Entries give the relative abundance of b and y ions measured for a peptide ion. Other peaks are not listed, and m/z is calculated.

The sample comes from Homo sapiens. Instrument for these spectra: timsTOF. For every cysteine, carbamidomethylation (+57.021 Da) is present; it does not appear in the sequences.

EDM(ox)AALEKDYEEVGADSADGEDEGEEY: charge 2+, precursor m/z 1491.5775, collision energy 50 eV
741.257 (700) "y6+"
927.321 (740) "y8+"
1042.348 (1000) "y9+"
1200.417 (740) "y11+"
1443.503 (620) "y14+"
1539.652 (740) "b13+"

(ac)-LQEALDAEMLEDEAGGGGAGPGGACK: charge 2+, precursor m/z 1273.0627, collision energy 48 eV
435.202 (571) "y4+"
484.240 (561) "b4+"
589.276 (868) "y6+"
597.324 (450) "b5+"
646.298 (593) "y7+"
712.351 (385) "b6+"
717.335 (615) "y8+"
774.356 (912) "y9+"
783.388 (637) "b7+"
831.378 (802) "y10+"
888.399 (846) "y11+"
912.431 (604) "b8+"
945.421 (758) "y12+"
1016.458 (505) "y13+"
1043.471 (297) "b9+"
1145.500 (527) "y14+"
1156.555 (571) "b10+"
1260.527 (736) "y15+"
1285.598 (1000) "b11+"
1389.570 (374) "y16+"
1400.625 (406) "b12+"
1529.668 (681) "b13+"

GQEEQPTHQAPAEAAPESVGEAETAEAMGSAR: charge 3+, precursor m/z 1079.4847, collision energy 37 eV
390.210 (628) "y4+"
521.250 (246) "y5+"
592.287 (217) "y6+"
721.330 (324) "y7+"
737.831 (498) "b14++"
773.350 (406) "b15++"
792.367 (300) "y8+"
846.381 (1000) "y17++"
893.415 (338) "y9+"
929.914 (575) "b18++"
979.448 (314) "b19++"
981.939 (338) "y20++"
1022.457 (367) "y10+"
1065.984 (353) "y22++"
1072.480 (377) "b21++"
1106.486 (367) "b10+"
1107.999 (406) "b22++"
1222.537 (150) "y12+"
1223.044 (227) "b24++"
1258.562 (594) "b25++"
1279.558 (633) "y13+"
1358.602 (512) "b27++"
1424.122 (314) "b28++"
1452.633 (396) "b29++"
1465.659 (324) "y15+"
1474.656 (309) "b14+"
1545.693 (324) "b15+"
1691.754 (246) "y17+"

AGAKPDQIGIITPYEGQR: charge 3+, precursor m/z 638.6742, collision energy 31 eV
328.198 (227) "b4+"
334.672 (302) "b7++"
360.199 (122) "y3+"
375.182 (543) "y6++"
391.214 (414) "b8++"
419.725 (655) "b9++"
425.251 (345) "b5+"
425.706 (514) "y7++"
476.267 (586) "b10++"
482.248 (435) "y8++"
489.242 (302) "y4+"
532.809 (324) "b11++"
540.278 (435) "b6+"
583.332 (482) "b12++"
652.305 (442) "y5+"
668.336 (273) "b7+"
749.358 (1000) "y6+"
781.420 (331) "b8+"
838.442 (910) "b9+"
850.405 (871) "y7+"
857.960 (385) "y15++"
893.478 (187) "y16++"
951.526 (644) "b10+"
963.489 (561) "y8+"
1064.610 (201) "b11+"
1076.573 (270) "y9+"
1133.595 (151) "y10+"
1165.658 (166) "b12+"

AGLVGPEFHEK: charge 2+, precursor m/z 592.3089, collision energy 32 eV
242.150 (104) "b3+"
276.155 (19) "y2+"
341.218 (58) "b4+"
398.240 (23) "b5+"
413.214 (91) "y3+"
560.283 (113) "y4+"
624.335 (6) "b7+"
689.325 (78) "y5+"
771.404 (16) "b8+"
786.378 (297) "y6+"
843.400 (1000) "y7+"
908.462 (18) "b9+"
942.468 (136) "y8+"
1037.505 (20) "b10+"
1055.552 (22) "y9+"
1112.573 (16) "y10+"

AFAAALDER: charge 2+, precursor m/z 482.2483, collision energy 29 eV
290.150 (728) "b3+"
304.162 (385) "y2+"
419.188 (308) "y3+"
532.273 (513) "y4+"
603.310 (487) "y5+"
660.335 (195) "b7+"
674.347 (677) "y6+"
745.384 (1000) "y7+"
892.452 (451) "y8+"

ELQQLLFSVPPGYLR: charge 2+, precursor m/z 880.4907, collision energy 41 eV
288.203 (410) "y2+"
371.193 (192) "b3+"
499.251 (257) "b4+"
612.335 (782) "b5+"
702.393 (567) "y6+"
725.419 (1000) "b6+"
801.462 (525) "y7+"
872.488 (276) "b7+"
888.494 (161) "y8+"
959.520 (169) "b8+"
1035.562 (264) "y9+"
1148.646 (176) "y10+"
1389.789 (345) "y12+"